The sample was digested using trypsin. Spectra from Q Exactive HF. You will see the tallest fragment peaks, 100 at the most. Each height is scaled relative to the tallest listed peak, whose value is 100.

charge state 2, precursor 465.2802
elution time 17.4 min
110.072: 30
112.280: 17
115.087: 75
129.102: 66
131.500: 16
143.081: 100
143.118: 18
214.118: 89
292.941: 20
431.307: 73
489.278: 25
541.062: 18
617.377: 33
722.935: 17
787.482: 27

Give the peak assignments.
y(3) (431.307); y(5) (617.377); y(7) (787.482); b(2) (143.081); b(3) (214.118); y(1)-H2O (129.102); a(2) (115.087)

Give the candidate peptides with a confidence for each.
#1 AAAVADKRK, 0.99

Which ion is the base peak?
The ion b(2) gives the peak at m/z 143.081; it corresponds to the first 2 residues (AA), charge 1+.